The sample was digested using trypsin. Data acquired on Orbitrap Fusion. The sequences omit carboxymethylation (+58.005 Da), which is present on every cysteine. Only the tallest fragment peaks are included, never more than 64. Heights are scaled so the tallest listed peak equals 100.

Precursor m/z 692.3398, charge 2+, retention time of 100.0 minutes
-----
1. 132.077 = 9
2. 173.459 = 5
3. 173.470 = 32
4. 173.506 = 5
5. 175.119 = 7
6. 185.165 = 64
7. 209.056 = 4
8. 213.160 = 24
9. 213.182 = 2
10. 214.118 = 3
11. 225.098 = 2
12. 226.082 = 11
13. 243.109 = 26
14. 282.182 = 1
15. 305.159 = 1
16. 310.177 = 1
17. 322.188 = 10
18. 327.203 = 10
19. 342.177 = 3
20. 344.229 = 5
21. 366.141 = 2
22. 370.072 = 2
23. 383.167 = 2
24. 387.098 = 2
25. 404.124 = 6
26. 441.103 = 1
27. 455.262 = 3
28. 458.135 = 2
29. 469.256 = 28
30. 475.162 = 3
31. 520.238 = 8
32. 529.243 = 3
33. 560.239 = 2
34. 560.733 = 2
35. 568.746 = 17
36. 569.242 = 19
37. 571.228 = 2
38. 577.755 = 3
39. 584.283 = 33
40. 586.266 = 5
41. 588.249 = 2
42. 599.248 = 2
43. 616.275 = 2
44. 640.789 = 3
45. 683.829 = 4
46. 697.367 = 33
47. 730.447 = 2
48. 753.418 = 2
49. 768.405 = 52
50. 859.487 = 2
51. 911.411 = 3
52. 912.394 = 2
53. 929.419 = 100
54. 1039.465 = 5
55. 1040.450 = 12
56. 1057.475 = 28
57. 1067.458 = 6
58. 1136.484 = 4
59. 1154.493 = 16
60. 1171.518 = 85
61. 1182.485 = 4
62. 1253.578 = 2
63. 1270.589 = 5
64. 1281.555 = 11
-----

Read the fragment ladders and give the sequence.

The precursor ion (m/z 692.3398, charge 2+) has a neutral mass of 1382.665 Da.

The y ions, taken from the C-terminus, build up from water plus a proton (19.018):
y1 175.119: +156.101 = R
y2 322.188: +147.069 = F
y3 469.256: +147.068 = F
y4 584.283: +115.027 = D
y5 697.367: +113.084 = L/I
y6 768.405: +71.038 = A
y7 929.419: +161.014 = C(+58.01)
y8 1057.475: +128.056 = Q
y9 1171.518: +114.043 = N
y10 1270.589: +99.071 = V
Difference between MH+ and the last y ion: 113.08 = L/I

b ions, from the N-terminus, starting at a proton (1.007):
b2 213.160: +212.153 = a mass that would fit L/I + V
b3 327.203: +114.043 = N
b4 455.262: +128.059 = Q
b5 616.275: +161.013 = C(+58.01)

Match: LVNQCALDFFR, calculated mass 1382.665 Da. These steps cannot tell L from I.

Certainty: 99%
Annotated peaks: 175.119: y1, 185.165: a2, 213.160: b2, 214.118: int. VN, 243.109: int. NQ, 305.159: y2-NH3, 310.177: b3-NH3, 322.188: y2, 327.203: b3, 342.177: int. VNQ, 404.124: int. NQC, 455.262: b4, 469.256: y3, 475.162: int. NQCA, 520.238: y8-H2O++, 529.243: y8++, 577.755: y9-NH3++, 584.283: y4, 586.266: y9++, 599.248: b5-NH3, 616.275: b5, 683.829: p-NH3++, 697.367: y5, 768.405: y6, 911.411: y7-H2O, 912.394: y7-NH3, 929.419: y7, 1039.465: y8-H2O, 1040.450: y8-NH3, 1057.475: y8, 1154.493: y9-NH3, 1171.518: y9, 1270.589: y10